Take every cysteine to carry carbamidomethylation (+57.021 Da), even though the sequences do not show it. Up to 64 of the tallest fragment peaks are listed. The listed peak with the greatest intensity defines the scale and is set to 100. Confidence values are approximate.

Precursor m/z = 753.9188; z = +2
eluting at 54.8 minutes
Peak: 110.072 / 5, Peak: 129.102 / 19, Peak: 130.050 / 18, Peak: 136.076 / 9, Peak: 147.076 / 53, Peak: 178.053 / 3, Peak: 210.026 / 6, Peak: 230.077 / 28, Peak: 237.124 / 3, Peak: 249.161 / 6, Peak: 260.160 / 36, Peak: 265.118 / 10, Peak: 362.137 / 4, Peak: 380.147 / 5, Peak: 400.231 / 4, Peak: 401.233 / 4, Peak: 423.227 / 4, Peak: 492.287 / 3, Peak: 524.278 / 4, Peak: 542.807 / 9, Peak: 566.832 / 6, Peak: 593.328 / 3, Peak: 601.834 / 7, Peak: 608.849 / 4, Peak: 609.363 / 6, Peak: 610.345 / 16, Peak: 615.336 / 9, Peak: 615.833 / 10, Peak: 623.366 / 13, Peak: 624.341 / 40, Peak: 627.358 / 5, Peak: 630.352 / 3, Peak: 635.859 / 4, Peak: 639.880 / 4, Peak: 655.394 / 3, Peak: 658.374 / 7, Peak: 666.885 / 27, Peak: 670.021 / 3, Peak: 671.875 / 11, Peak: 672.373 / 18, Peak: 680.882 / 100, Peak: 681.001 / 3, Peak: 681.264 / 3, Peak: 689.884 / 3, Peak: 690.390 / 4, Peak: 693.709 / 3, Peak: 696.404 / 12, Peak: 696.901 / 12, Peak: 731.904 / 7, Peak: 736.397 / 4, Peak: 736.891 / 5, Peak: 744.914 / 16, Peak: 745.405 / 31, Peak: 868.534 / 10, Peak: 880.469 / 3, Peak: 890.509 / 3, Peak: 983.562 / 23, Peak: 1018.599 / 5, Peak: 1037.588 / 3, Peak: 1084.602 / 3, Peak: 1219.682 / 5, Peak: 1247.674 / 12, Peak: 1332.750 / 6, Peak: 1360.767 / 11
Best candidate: DNIKRKLDTYLQ
Match confidence: 0.99
Chemical formula: C66H111N19O21 | Theoretical neutral mass: 1505.8202 Da | Precursor error: +1.9 ppm | Matched intensity: 71% | Backbone bonds with an ion: 8 of 11 | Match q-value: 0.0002 | Protein: Glycogenin-1 (GYG1, P46976) | Location: 339-350 | Taxon: Homo sapiens | Measured neutral mass: 1505.823 Da | Residues whose order the peaks leave open: I3-R5, K6-L7
Fragment annotation: y1 147.076; y2 260.160; y3 423.227; y7 880.469; y11++ 696.404; b2 230.077; b5 627.358; b7 868.534; b8 983.562; b8++ 492.287; b9 1084.602; b9++ 542.807; b10 1247.674; b10++ 624.341; b11 1360.767; b11++ 680.882; y1-NH3 130.050; b10-H2O++ 615.336; b10-NH3++ 615.833; b11-H2O++ 671.875; b11-NH3++ 672.373; a10 1219.682; prec-H2O++ 744.914; prec-NH3++ 745.405; int TY-CO 237.124; int TY 265.118; int DTY-H2O 362.137; int DTY 380.147; imm Y 136.076; y11++ isotope 696.901

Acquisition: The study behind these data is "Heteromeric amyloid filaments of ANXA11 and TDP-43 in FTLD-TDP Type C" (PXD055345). The biological material was derived from Homo sapiens. The sample: material: prefrontal cortex, sarkosyl-insoluble filament extract; clinical group: FTLD-TDP type C; extract: sarkosyl-insoluble, chymotrypsin digest; fraction: 4. Peptides were generated by digestion with chymotrypsin. Mass spectrometer: Q Exactive Plus. Fragmentation method: HCD.